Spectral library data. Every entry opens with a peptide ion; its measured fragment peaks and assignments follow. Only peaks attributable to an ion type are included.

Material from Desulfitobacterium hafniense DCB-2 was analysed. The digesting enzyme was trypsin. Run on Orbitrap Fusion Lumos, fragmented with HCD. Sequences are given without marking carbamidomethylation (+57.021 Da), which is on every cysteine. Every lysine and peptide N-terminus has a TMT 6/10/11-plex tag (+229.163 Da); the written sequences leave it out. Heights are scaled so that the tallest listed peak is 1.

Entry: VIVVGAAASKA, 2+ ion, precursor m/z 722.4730
230.172  1.00 (intact tag)
329.242  0.83 (b1)
442.327  0.75 (b2)
541.396  0.53 (b3)
301.246  0.44 (a1)
804.485  0.33 (y7)
534.350  0.26 (y3)
605.388  0.21 (y4)
903.554  0.20 (y8)
640.466  0.18 (b4)
447.317  0.18 (y2)
676.425  0.17 (y5)
697.487  0.16 (b5)
768.525  0.15 (b6)
414.332  0.12 (a2)
1002.623  0.12 (y9)
839.563  0.11 (b7)
513.401  0.09 (a3)
747.463  0.08 (y6)
1115.707  0.08 (y10)
910.600  0.06 (b8)
213.162  0.04 (int. IV)
Conf.: very high, 99%

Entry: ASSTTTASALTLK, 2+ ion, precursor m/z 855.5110
230.171  1.00 (intact tag)
936.490  0.49 (b8)
376.279  0.48 (y1)
778.420  0.37 (b6)
1007.528  0.35 (b9)
849.457  0.35 (b7)
590.412  0.32 (y3)
677.372  0.30 (b5)
301.209  0.29 (b1)
489.364  0.28 (y2)
1120.613  0.27 (b10)
576.323  0.26 (b4)
989.517  0.25 (b9-H2O)
273.214  0.23 (a1)
388.242  0.23 (b2)
475.275  0.22 (b3)
861.567  0.18 (y6)
703.497  0.17 (y4)
918.479  0.17 (b8-H2O)
548.328  0.16 (a4)
760.409  0.16 (b6-H2O)
932.604  0.14 (y7)
447.280  0.13 (a3)
1221.660  0.13 (b11)
774.534  0.12 (y5)
831.447  0.12 (b7-H2O)
750.425  0.12 (a6)
659.361  0.11 (b5-H2O)
649.376  0.10 (a5)
360.247  0.10 (a2)
1203.650  0.10 (b11-H2O)
908.495  0.10 (a8)
1033.652  0.09 (y8)
979.532  0.08 (a9)
Conf.: very high, 99%

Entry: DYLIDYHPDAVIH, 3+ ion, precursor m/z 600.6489
849.463  1.00 (b5)
110.072  0.97 (imm H)
156.078  0.80 (y1)
284.127  0.41 (int. PDA)
621.350  0.38 (b3)
383.196  0.27 (int. PDAV)
136.077  0.27 (imm Y)
508.266  0.26 (b2)
1012.527  0.26 (b6)
269.163  0.19 (y2)
213.089  0.18 (int. PD)
345.201  0.17 (b1)
681.840  0.14 (b9 2+ iso1)
301.132  0.13 (int. YH)
734.435  0.13 (b4)
681.338  0.13 (b9 2+)
651.351  0.11 (y6)
230.172  0.09 (intact tag)
984.532  0.09 (a6)
480.270  0.08 (a2)
593.355  0.07 (a3)
273.137  0.06 (int. YH-CO)
496.281  0.05 (int. PDAVI)
716.857  0.05 (b10 2+)
575.799  0.04 (b7 2+ iso1)
1150.590  0.04 (b7 iso1)
251.152  0.04 (y2-H2O)
575.298  0.04 (b7 2+)
185.094  0.04 (int. PD-CO)
1149.587  0.03 (b7)
439.270  0.03 (y4)
229.120  0.03 (int. ID)
Conf.: very high, 99%